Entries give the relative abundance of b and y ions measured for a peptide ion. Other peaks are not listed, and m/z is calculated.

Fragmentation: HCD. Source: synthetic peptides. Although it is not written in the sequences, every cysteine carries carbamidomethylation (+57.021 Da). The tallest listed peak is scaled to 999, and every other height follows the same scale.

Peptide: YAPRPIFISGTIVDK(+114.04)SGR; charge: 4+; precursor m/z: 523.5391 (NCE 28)
175.119	50	y(1)
232.140	60	y(2)
235.108	450	b(2)
281.159	40	y(4)++
319.172	250	y(3)
338.672	80	y(5)++
388.206	240	y(6)++
423.237	70	b(7)++
444.749	120	y(7)++
479.779	30	b(8)++
495.272	80	y(8)++
523.783	440	y(9)++
551.806	40	b(10)++
561.310	240	y(4)
567.299	240	y(10)++
587.332	30	y(15)+++
602.330	100	b(11)++
619.683	430	y(16)+++
623.841	50	y(11)++
643.362	60	y(17)+++
676.337	949	y(5)
698.398	160	b(6)
775.406	999	y(6)
845.467	320	b(7)
888.490	190	y(7)
958.551	60	b(8)
989.537	40	y(8)
1046.559	60	y(9)
1133.591	100	y(10)
1203.652	50	b(11)

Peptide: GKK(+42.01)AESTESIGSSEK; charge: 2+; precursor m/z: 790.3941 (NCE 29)
147.113	110	y(1)
186.124	290	b(2)
276.155	50	y(2)
356.229	619	b(3)
363.187	130	y(3)
427.266	320	b(4)
450.219	120	y(4)
507.241	509	y(5)
556.309	220	b(5)
620.325	150	y(6)
643.341	90	b(6)
697.836	290	y(13)++
707.357	310	y(7)
744.389	40	b(7)
761.883	110	y(14)++
836.400	160	y(8)
873.431	90	b(8)
937.447	230	y(9)
960.463	20	b(9)
1024.479	589	y(10)
1073.547	100	b(10)
1153.522	639	y(11)
1217.601	50	b(12)
1224.559	999	y(12)
1394.665	390	y(13)
1433.675	50	b(14)

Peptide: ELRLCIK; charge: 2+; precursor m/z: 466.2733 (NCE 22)
147.113	300	y(1)
260.197	80	y(2)
336.679	70	b(5)++
393.221	20	b(6)++
399.235	30	b(3)
401.752	999	y(6)++
420.228	80	y(3)
512.319	20	b(4)
533.312	50	y(4)
672.350	290	b(5)
785.434	569	b(6)

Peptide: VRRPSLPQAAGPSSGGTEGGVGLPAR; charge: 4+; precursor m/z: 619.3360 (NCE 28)
172.108	30	y(3)++
175.119	40	y(1)
306.695	20	y(6)++
343.209	370	y(3)
439.918	20	b(13)+++
456.293	120	y(4)
467.783	30	b(8)++
503.301	40	b(9)++
506.943	10	b(16)+++
507.272	10	y(11)++
513.314	999	y(5)
538.820	110	b(10)++
540.625	50	b(17)+++
567.331	160	b(11)++
602.647	30	b(19)+++
612.383	100	y(6)
615.857	10	b(12)++
621.654	50	b(20)+++
659.373	180	b(13)++
669.404	220	y(7)
702.889	140	b(14)++
726.426	519	y(8)
731.400	180	b(15)++
759.910	320	b(16)++
792.423	10	y(25)+++
810.434	180	b(17)++
855.468	110	y(9)
874.956	150	b(18)++
903.466	70	b(19)++
931.977	490	b(20)++
1010.022	120	b(22)++
1066.564	10	b(23)++

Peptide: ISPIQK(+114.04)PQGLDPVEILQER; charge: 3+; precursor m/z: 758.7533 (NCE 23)
175.119	26	y(1)
201.123	282	b(2)
298.176	26	b(3)
304.162	26	y(2)
411.260	77	b(4)
432.220	103	y(3)
492.280	999	y(8)++
532.298	51	b(9)++
539.319	128	b(5)
545.304	179	y(4)
549.793	205	y(9)++
588.840	77	b(10)++
634.846	26	y(11)++
646.354	307	b(11)++
658.388	179	y(5)
694.880	26	b(12)++
744.414	51	b(13)++
747.402	666	y(13)++
781.457	256	b(6)
787.431	359	y(6)
808.936	51	b(14)++
865.478	51	b(15)++
868.471	307	y(14)++
886.499	103	y(7)
922.020	26	b(16)++
932.500	256	y(15)++
983.552	846	y(8)
989.042	103	y(16)++
1037.568	820	y(17)++
1063.589	26	b(9)
1081.084	154	y(18)++
1098.579	307	y(9)
1176.674	51	b(10)
1268.684	51	y(11)
1291.700	154	b(11)
1493.796	51	y(13)

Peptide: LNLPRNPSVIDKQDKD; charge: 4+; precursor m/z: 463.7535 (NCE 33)
134.045	350	y(1)
228.134	999	b(2)
262.140	250	y(2)
317.164	210	y(5)++
341.218	70	b(3)
374.677	150	y(6)++
377.167	170	y(3)
382.200	150	y(10)+++
431.219	410	y(7)++
472.248	50	y(12)+++
480.753	120	y(8)++
504.599	599	y(13)+++
505.225	160	y(4)
542.293	310	y(14)+++
572.796	110	y(10)++
580.308	90	y(15)+++
633.320	380	y(5)
707.868	50	y(12)++
708.415	90	b(6)
748.347	669	y(6)
756.394	869	y(13)++
861.431	549	y(7)
960.500	170	y(8)
991.568	50	b(9)
1047.532	40	y(9)

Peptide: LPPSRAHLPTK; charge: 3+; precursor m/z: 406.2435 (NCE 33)
147.113	140	y(1)
211.144	80	b(2)
248.160	90	y(2)
345.213	440	y(3)
380.217	180	b(7)++
455.267	20	y(8)++
458.297	50	y(4)
503.793	999	y(9)++
552.320	230	y(10)++
759.426	150	b(7)
909.526	20	y(8)
1006.579	40	y(9)

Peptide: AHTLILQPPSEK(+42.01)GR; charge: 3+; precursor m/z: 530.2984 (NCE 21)
209.103	10	b(2)
325.205	70	b(6)++
358.190	20	y(6)++
389.235	110	b(7)++
406.717	999	y(7)++
423.235	30	b(4)
437.761	20	b(8)++
531.289	40	y(4)
536.319	160	b(5)
618.321	30	y(5)
649.403	150	b(6)
715.373	160	y(6)
777.462	290	b(7)
812.426	360	y(7)

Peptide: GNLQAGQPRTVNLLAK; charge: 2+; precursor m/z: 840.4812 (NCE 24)
147.113	599	y(1)
172.072	250	b(2)
218.150	999	y(2)
285.156	300	b(3)
331.234	400	y(3)
413.214	160	b(4)
444.318	180	y(4)
484.251	190	b(5)
541.273	100	b(6)
558.361	140	y(5)
598.859	110	y(11)++
618.826	280	b(12)++
634.378	130	y(12)++
669.331	250	b(7)
675.368	659	b(13)++
698.407	230	y(13)++
731.910	609	b(14)++
754.949	200	y(14)++
767.428	689	b(15)++
811.970	110	y(15)++
1011.631	699	y(9)
1122.601	220	b(11)
1196.711	250	y(11)
1236.644	170	b(12)
1267.748	340	y(12)
1349.728	360	b(13)
1395.807	130	y(13)
1462.812	699	b(14)
1533.850	400	b(15)

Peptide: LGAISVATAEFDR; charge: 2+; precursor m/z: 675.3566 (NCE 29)
171.113	220	b(2)
175.119	110	y(1)
242.150	789	b(3)
290.146	20	y(2)
355.234	130	b(4)
437.214	70	y(3)
442.266	70	b(5)
541.334	40	b(6)
554.785	10	y(10)++
566.257	100	y(4)
612.372	20	b(7)
637.294	160	y(5)
738.342	370	y(6)
809.379	849	y(7)
908.447	340	y(8)
995.479	999	y(9)
1108.563	120	y(10)
1179.600	20	y(11)
1236.622	50	y(12)

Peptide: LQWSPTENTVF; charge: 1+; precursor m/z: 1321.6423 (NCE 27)
242.150	170	b(2)
428.229	70	b(3)
515.261	190	b(4)
713.362	70	b(6)
807.388	999	y(7)
842.404	210	b(7)
894.420	260	y(8)
956.447	90	b(8)
1057.495	160	b(9)
1080.500	160	y(9)
1156.563	170	b(10)